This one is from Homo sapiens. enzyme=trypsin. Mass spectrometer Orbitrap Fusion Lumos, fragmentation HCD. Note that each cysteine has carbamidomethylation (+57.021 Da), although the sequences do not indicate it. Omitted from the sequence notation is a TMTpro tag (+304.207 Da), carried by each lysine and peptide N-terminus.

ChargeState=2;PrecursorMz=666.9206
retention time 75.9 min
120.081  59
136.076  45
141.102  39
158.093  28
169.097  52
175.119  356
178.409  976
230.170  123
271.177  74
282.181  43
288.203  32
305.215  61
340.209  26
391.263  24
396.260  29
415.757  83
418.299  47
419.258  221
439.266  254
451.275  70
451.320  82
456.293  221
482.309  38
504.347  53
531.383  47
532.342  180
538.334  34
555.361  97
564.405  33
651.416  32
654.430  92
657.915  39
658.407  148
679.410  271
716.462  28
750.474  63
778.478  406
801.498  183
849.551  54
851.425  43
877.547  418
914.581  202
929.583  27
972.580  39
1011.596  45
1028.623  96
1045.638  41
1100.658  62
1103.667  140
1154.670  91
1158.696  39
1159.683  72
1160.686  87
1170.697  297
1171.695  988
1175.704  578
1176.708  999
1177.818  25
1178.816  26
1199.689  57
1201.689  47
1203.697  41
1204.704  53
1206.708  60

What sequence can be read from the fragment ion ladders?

A precursor at m/z 666.9206 with charge 2+ means a neutral mass of 1331.827 Da.

The y ladder begins at 19.018 (water plus a proton) and is read from the C-terminus:
y1 175.119: +156.101 = R
y2 288.203: +113.084 = L/I
y4 456.293: +168.090 = possibly A + P (order not shown)
y5 555.361: +99.068 = V
y6 654.430: +99.069 = V
y7 801.498: +147.068 = F
y8 914.581: +113.083 = L/I
Whole peptide (MH+) minus the last y ion: 418.25 = N with the terminal +304.21

b series, read from the N-terminus, beginning at a proton (1.007):
b1 419.258: +418.251 = N with the terminal +304.21
b2 532.342: +113.084 = L/I
b3 679.410: +147.068 = F
b4 778.478: +99.068 = V
b5 877.547: +99.069 = V
b7 1045.638: +168.091 = possibly A + P (order not shown)
Last b ion to whole peptide (MH+, less water): 269.19 = possibly L/I + R (order not shown)

The steps fix NLFVV[gap 168.091]LR, where a mass stands for residues that they leave open. L = Leu or Ile.

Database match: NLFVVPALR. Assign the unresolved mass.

168.091 Da is PA, whose residues add up to 168.090.
The peptide's calculated mass is 1331.825 Da.

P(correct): 0.99
Peaks accounted for:
mz,ion
120.08,imm(F)
158.09,y1-NH3
175.12,y1
271.18,y2-NH3
282.18,int. PAL
288.20,y2
305.22,tag ion
391.26,a1
419.26,b1
439.27,y4-NH3
456.29,y4
504.35,a2
532.34,b2
538.33,y5-NH3
555.36,y5
651.42,a3
654.43,y6
657.92,precursor-H2O++
658.41,precursor-NH3++
679.41,b3
778.48,b4
801.50,y7
849.55,a5
877.55,b5
914.58,y8
1045.64,b7